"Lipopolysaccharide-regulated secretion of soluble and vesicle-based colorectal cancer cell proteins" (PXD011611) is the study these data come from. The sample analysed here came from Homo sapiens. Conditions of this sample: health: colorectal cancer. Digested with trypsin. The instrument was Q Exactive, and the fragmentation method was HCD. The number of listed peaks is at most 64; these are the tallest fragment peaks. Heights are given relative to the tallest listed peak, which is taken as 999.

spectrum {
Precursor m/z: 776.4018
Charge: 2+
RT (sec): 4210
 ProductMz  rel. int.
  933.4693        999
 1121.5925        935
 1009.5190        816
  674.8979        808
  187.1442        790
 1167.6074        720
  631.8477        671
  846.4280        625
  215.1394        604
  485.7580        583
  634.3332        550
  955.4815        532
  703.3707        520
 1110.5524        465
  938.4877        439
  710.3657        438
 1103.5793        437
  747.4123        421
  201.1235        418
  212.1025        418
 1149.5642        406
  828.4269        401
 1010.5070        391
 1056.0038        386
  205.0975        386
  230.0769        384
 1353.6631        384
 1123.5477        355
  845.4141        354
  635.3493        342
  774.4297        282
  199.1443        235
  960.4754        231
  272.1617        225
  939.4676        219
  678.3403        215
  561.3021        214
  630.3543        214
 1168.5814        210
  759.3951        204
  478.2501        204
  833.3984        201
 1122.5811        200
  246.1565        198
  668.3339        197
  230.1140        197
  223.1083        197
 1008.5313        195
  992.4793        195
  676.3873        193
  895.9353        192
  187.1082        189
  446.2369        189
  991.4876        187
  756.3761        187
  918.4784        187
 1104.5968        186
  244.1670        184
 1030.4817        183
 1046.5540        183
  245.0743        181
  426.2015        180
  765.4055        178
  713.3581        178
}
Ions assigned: 199.14 -> b2, 246.16 -> y2, 668.33 -> y12-H2O++, 710.37 -> y6, 992.48 -> y9-NH3, 1009.52 -> y9, 1103.58 -> y11-CH4SO, 1110.55 -> y10, 1149.56 -> y11-H2O, 1353.66 -> y12
Putative peptide: VVWGTADIM(+15.99)IGFAR, probability 90%
Mass error: -1.6 ppm
Intensity explained: 17%
Protein: Matrilysin (MMP7, P09237)
Location: 147-160